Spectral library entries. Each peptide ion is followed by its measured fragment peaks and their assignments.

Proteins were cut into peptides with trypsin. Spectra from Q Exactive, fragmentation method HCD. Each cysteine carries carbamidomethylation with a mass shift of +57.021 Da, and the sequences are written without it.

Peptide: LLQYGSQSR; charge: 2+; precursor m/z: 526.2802
74.061=11%
84.045=24% imm Q-NH3
84.081=16%
86.097=100% imm L/I
87.080=7%
88.040=6%
96.772=9%
96.779=7%
101.071=37% imm Q
102.055=9%
104.053=6%
112.087=10% imm R-NH3
115.087=6%
120.081=36%
129.102=23%
136.076=9% imm Y
143.081=9%
143.118=37%
145.097=7%
147.113=9%
171.113=10%
173.092=8%
175.119=25% y1
191.085=7%
199.108=17%
199.180=40% a2
200.139=14%
207.112=20%
217.097=18%
219.080=7%
227.175=12% b2
228.134=7%
235.105=10%
242.150=10%
247.108=7%
256.202=15%
272.172=12%
288.134=8%
312.191=7%
322.631=11%
371.159=31%
388.231=11%
392.174=11%
404.190=24% y7-H2O++
427.614=7%
476.227=6%
487.240=13%
507.197=20%
517.262=6%
517.746=8%
534.262=29% y5
574.294=28%
608.782=11%
645.333=24%
674.296=16%
697.325=43% y6
736.349=7%
741.307=30%
746.377=20%
767.331=23%
808.352=10% y7-NH3
817.416=17%
825.384=35% y7
904.445=8%
Estimated probability: 99%

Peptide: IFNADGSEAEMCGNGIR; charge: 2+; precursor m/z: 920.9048
129.102=16%
147.112=15%
157.133=19%
175.119=50% y1
177.102=49%
186.087=18%
233.165=27% a2
245.112=43%
261.159=23% b2
320.124=15%
375.202=26% b3
388.254=24%
401.206=22%
403.183=18%
404.184=22%
405.186=23%
439.103=32%
457.111=56%
503.287=17%
516.287=18% y5
532.245=19%
560.315=19%
591.238=28%
646.383=26%
676.324=28% y6
688.374=19%
691.887=46%
702.351=16%
707.336=61%
807.359=35% y7
818.371=56%
827.913=14%
840.337=20%
842.413=16%
848.415=19%
861.413=32%
867.451=85%
867.953=100%
876.438=17%
888.411=21%
902.467=23%
903.439=55%
904.416=25%
911.431=17%
911.906=16% precursor-H2O++
912.414=20% precursor-H2O++ M+1
936.407=22% y8
972.460=36%
1007.434=34% y9
1036.455=57%
1132.489=33%
1135.481=15%
1136.484=26% y10
1164.595=15%
1196.490=51%
1280.533=39% y12
1309.567=20%
1380.625=17%
1382.767=42%
1383.763=52%
1395.561=39% y13
1466.626=17%
1538.691=20%
1580.648=15% y15
Estimated probability: 99%